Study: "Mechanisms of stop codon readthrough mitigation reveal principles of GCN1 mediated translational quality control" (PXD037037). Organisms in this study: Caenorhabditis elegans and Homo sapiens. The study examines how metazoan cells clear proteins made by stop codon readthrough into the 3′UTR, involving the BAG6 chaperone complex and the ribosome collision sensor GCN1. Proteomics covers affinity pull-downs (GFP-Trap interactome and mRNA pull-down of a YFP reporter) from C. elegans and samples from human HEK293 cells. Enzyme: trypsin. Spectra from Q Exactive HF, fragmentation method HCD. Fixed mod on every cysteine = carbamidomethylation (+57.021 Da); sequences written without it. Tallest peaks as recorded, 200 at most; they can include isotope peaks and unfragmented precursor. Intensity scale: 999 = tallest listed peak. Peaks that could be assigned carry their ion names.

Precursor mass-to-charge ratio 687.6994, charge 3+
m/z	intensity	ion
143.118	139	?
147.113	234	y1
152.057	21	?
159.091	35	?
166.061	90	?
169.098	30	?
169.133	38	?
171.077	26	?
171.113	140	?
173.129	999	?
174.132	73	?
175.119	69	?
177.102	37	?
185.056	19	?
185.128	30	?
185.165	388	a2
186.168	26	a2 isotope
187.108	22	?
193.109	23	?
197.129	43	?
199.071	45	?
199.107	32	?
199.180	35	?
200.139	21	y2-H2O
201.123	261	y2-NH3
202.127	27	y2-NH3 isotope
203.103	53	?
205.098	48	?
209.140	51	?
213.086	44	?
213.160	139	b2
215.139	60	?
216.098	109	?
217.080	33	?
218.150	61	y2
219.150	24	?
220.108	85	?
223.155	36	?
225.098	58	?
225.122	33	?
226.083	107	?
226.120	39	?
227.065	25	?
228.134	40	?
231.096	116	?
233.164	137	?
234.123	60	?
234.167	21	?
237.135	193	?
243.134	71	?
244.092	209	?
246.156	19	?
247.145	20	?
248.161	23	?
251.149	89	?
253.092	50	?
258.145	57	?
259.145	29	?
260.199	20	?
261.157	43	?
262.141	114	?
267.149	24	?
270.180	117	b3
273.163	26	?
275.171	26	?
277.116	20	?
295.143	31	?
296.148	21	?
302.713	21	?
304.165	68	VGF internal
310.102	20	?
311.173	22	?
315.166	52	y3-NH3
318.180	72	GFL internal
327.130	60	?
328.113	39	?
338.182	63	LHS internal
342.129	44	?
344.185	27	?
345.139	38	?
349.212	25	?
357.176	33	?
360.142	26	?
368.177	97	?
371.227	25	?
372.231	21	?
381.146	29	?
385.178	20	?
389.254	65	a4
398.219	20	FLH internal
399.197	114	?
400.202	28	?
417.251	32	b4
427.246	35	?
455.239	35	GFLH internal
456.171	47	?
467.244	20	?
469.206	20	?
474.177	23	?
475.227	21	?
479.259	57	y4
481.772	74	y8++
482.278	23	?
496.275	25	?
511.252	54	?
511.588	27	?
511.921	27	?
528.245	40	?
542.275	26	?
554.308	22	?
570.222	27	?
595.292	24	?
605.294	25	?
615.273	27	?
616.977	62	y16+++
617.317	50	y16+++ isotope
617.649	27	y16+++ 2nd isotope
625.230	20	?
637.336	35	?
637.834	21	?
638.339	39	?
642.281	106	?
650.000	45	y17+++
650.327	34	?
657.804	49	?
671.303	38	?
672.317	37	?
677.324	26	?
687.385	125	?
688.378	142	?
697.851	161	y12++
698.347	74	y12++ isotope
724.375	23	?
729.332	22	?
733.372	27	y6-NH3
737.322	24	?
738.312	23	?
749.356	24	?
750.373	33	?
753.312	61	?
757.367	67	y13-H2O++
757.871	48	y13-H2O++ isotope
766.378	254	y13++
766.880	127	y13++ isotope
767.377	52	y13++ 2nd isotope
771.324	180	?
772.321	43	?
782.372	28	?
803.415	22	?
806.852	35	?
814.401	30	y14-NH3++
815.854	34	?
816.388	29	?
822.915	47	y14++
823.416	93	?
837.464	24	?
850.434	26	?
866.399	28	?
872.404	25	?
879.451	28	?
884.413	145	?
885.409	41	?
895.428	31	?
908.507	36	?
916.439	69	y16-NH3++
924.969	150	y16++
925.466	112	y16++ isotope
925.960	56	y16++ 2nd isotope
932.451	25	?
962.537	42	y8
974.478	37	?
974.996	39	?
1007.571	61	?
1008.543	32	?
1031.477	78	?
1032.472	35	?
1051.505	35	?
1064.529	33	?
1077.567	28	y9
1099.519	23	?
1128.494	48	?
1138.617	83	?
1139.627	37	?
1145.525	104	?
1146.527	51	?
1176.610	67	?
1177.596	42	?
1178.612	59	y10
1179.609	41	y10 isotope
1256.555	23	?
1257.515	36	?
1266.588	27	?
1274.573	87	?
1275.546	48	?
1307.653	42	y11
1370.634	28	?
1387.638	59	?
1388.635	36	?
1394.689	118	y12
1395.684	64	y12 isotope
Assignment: IVGFLHSETDLVRDFNAK 0.99
Chemical formula: C93H145N25O28; Calculated mass: 2060.0691 Da; Precursor error: +3.5 ppm; Explained intensity: 31%; Backbone bonds with an ion: 13 of 17; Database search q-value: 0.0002; From protein: DUF4476 domain-containing protein (CELE_R148.3, Q8ITY8); Location: 136-153
Likely interfering peptide: VHMVAIDIFTTK, charge 2, m/z 687.88; its peaks: 237.14 = b2, 248.16 = y2, 368.18 = b3, 467.24 = b4, 496.28 = y4, 837.46 = y7, 908.51 = y8, 1007.57 = y9, 1138.62 = y10